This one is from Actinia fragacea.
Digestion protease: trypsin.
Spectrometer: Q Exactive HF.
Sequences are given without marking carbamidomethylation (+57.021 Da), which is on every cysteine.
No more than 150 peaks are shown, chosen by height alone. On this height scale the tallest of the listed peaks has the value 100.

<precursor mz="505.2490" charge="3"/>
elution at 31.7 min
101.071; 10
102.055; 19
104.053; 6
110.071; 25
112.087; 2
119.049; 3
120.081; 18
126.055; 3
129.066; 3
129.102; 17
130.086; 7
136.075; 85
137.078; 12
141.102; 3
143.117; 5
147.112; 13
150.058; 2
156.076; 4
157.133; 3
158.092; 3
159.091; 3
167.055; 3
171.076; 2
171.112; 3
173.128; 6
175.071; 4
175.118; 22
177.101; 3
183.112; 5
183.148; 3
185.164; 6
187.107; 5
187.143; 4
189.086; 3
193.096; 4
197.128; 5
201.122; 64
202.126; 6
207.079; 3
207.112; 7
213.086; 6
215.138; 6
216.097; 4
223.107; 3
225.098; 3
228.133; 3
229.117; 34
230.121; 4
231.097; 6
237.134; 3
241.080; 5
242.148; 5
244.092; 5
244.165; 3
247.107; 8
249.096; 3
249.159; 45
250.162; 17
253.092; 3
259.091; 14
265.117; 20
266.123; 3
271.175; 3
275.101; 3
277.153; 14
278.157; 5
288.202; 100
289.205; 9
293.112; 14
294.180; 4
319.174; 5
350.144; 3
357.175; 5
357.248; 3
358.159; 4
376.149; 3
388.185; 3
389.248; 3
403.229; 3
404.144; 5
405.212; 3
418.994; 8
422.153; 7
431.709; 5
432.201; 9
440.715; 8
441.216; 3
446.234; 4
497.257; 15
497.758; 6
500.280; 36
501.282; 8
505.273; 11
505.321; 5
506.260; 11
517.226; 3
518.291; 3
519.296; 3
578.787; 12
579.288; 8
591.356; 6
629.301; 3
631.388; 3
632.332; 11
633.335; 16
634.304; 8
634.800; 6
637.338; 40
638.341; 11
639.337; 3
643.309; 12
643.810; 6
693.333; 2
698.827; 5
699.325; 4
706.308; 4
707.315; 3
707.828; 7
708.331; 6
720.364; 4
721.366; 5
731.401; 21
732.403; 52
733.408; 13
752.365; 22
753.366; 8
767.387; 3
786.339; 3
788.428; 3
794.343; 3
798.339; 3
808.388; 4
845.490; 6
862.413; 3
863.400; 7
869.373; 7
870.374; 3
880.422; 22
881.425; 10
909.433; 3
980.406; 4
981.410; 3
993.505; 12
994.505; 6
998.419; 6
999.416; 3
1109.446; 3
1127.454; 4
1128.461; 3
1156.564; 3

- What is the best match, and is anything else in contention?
  1) VEEYLQDHPDLR | secure

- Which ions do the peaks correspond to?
  immonium Q 101.071
immonium E 102.055
immonium H 110.071
immonium R-NH3 112.087
immonium Y 136.075
immonium Y iso1 137.078
y1-NH3 158.092
y1 175.118
a2 201.122
a2 iso1 202.126
internal-PD 213.086
internal-QD-CO 216.097
internal-DH-CO 225.098
b2 229.117
b2 iso1 230.121
internal-EE-CO 231.097
internal-EE-H2O 241.080
internal-LQ 242.148
internal-QD 244.092
internal-YL-CO 249.159
internal-YL-CO iso1 250.162
internal-DH 253.092
internal-EE 259.091
internal-EY-CO 265.117
internal-EY-CO iso1 266.123
y2-NH3 271.175
internal-EY-H2O 275.101
internal-YL 277.153
internal-YL iso1 278.157
y2 288.202
y2 iso1 289.205
internal-EY 293.112
y5++ 319.174
internal-DHP 350.144
internal-LQD 357.175
b3 358.159
y3 403.229
internal-EEY-H2O 404.144
internal-YLQ 405.212
internal-EEY 422.153
y7-H2O++ 431.709
y7-NH3++ 432.201
y7++ 440.715
y7++ iso1 441.216
y8++ 497.257
y8++ iso1 497.758
y4 500.280
y4 iso1 501.282
y9++ 578.787
y9++ iso1 579.288
b5 634.304
y5 637.338
y5 iso1 638.341
y10++ 643.309
y10++ iso1 643.810
y11-H2O++ 698.827
y11-H2O++ iso1 699.325
y11++ 707.828
y11++ iso1 708.331
y6 752.365
y6 iso1 753.366
y7-H2O 862.413
y7-NH3 863.400
y7 880.422
y7 iso1 881.425
y8 993.505
y8 iso1 994.505
y9 1156.564

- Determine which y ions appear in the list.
  y1, y2, y3, y4, y5, y6, y7, y8, y9, y10 and y11.

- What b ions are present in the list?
  b2, b3 and b5.

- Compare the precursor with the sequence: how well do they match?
  The mass error is +2.8 ppm, as the calculated m/z is 505.2476.

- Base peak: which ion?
  The m/z 288.202 peak is y2, meaning the last 2 residues (LR), charge 1+.